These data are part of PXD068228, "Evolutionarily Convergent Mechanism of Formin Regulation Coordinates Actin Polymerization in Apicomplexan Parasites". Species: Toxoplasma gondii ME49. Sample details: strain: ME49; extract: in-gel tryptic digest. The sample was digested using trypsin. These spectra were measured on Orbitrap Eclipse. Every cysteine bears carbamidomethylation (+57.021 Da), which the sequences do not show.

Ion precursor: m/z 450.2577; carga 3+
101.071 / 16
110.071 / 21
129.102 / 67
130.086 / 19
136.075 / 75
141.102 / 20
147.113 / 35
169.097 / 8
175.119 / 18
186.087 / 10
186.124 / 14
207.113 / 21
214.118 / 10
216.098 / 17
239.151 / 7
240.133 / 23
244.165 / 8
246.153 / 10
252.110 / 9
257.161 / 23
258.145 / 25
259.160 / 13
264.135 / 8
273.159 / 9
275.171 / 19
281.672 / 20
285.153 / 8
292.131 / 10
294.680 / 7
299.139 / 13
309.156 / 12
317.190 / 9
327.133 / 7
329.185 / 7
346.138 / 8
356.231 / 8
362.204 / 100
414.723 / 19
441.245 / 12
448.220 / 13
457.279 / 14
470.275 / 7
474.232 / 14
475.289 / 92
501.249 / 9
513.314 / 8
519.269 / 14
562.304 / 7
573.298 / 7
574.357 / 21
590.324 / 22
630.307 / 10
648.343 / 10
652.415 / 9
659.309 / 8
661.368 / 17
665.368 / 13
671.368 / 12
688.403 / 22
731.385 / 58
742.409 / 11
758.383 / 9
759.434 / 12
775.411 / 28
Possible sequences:
- VKQYAANVLSQK (99%)
Modified residues: none | Elemental formula: C60H101N17O18 | Intensity explained: 61% | Cleavages seen: 8 of 11 | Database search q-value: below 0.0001 | Taxon: Toxoplasma gondii | Neutral mass: 1347.751 Da | Order taken from the database: V1-Q3, Y4-A5
Fragment matches:
y1+ +K	147.11
y2+ +Q	275.17
y3+ +S	362.20
y4+ +L	475.29
y5+ +V	574.36
y6+ +N	688.40
y7+ +A	759.43
b3+ +VKQ	356.23
b5+ +YA	590.32
b6+ +A	661.37
b7+ +N	775.41
y1-H2O+	129.10
y1-NH3+	130.09
y2-H2O+	257.16
y2-NH3+	258.15
y4-H2O+	457.28
y6-NH3+	671.37
y7-NH3+	742.41
b5-NH3+	573.30
b7-NH3+	758.38
internal AN	186.09
internal NV-CO	186.12
internal NV	214.12
internal SQ	216.10
internal QY-CO	264.14
internal QY	292.13
internal LSQ	329.19
Imm-Q	101.07
Imm-Y	136.08